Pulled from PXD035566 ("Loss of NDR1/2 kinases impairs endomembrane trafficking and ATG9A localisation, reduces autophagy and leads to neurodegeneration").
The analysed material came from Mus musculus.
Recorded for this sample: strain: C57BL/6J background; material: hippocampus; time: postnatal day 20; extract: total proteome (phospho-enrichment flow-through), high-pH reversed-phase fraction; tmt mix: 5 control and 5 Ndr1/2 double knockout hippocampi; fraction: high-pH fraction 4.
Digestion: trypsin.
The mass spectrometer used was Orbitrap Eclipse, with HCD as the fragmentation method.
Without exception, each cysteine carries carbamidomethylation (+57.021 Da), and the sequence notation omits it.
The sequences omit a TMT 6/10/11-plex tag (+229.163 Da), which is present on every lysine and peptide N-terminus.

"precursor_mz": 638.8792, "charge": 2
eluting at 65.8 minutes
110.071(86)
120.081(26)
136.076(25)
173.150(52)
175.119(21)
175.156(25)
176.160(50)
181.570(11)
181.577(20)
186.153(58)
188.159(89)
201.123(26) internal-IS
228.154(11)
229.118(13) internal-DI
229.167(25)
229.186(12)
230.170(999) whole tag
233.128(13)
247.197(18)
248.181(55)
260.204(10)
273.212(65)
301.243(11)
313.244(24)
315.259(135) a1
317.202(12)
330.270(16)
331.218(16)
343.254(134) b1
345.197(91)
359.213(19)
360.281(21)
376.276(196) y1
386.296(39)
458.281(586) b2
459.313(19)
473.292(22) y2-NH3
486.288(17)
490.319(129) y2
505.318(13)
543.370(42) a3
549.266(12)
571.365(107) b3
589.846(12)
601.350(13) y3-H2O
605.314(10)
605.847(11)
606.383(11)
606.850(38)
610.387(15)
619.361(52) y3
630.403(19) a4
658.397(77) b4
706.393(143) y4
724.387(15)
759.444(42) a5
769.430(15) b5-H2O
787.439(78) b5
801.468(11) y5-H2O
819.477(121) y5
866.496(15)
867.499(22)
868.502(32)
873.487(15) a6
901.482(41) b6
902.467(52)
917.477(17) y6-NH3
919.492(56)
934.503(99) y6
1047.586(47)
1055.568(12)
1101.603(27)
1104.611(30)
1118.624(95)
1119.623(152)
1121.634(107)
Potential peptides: {"LDISENK": 0.80, "LDLSENK": 0.20}